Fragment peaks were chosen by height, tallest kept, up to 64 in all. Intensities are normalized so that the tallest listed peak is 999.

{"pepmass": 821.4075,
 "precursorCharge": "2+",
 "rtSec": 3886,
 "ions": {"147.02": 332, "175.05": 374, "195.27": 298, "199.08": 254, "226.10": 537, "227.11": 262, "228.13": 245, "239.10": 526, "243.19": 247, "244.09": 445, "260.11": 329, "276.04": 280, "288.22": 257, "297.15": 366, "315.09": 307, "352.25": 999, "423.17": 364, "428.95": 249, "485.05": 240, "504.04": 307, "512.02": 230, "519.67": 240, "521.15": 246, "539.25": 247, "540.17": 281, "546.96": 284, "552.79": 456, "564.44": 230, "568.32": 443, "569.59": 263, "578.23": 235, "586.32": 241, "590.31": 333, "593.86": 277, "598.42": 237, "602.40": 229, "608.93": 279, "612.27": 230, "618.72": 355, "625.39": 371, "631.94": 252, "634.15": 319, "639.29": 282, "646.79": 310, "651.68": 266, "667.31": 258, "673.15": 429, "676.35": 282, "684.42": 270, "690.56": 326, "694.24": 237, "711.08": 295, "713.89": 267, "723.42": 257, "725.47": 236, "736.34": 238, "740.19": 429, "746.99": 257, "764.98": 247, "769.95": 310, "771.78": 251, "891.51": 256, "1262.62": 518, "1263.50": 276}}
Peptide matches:
1. DKASM[Oxidation]LDEAIEYLK 0.99
Molecular formula: C71H116N16O26S; Monoisotopic mass: 1640.7967 Da; Backbone bonds with an ion: 6 of 13; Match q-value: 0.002; Measured neutral mass: 1640.800 Da; Order not shown by the fragments: D1-K2, S4-E8, A9-E11
Ion assignments: 147.02 y1, 260.11 y2, 423.17 y3, 736.34 y6, 244.09 b2, 315.09 b3, 243.19 y2-NH3, 226.10 b2-H2O, 297.15 b3-H2O, 521.15 a5

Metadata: The sample derives from Arabidopsis thaliana. Experimental condition: material: inflorescence. The digestion used trypsin. MS2 spectra: HCD, acquired on Orbitrap Fusion. Fragment masses are of low resolution, good to about 0.5 m/z.